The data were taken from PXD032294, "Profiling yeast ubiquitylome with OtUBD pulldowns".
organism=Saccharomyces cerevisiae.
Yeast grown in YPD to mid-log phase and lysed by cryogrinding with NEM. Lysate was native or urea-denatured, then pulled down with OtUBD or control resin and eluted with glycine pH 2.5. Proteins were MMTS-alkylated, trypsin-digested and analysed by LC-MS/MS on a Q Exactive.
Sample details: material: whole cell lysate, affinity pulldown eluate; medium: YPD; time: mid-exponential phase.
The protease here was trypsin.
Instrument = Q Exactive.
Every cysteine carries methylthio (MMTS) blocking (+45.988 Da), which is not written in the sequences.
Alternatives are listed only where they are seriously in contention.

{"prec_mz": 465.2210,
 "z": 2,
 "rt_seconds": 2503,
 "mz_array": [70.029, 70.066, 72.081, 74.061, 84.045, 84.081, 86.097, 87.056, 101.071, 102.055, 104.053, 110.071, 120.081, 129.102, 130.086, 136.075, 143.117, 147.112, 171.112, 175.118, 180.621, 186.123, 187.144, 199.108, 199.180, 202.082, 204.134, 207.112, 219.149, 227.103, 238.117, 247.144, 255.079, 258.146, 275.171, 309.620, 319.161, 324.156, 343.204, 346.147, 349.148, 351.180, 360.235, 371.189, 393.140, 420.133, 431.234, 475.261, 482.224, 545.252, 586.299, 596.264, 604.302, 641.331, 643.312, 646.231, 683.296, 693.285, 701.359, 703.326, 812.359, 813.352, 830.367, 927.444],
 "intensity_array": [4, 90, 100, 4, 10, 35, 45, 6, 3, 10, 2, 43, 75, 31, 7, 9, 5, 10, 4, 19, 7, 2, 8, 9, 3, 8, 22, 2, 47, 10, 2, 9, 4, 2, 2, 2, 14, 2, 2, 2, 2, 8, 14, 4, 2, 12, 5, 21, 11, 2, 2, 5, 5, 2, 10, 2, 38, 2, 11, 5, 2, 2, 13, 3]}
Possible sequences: {"VFSNYDGK": "confident, 99%"}
Modified residues: none
Calculated monoisotopic mass: 928.4290 Da
Precursor mass error: -1.7 ppm
Explained intensity: 53%
Bonds covered: 7 of 7
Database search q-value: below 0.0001
Source protein: PAN2-PAN3 deadenylation complex subunit PAN3 (PAN3, P36102)
Observed mass: 928.427 Da
Identified fragments:
72.08 imm(V)
84.08 imm(K-NH3)
87.06 imm(N)
120.08 imm(F)
129.10 y1-H2O
130.09 y1-NH3
136.08 imm(Y)
147.11 y1
186.12 y2-H2O
202.08 internal-SN
204.13 y2
219.15 a2
247.14 b2
319.16 y3
349.15 internal-FSN
393.14 internal-NYD
482.22 y4
596.26 y5
683.30 y6
812.36 y7-H2O
830.37 y7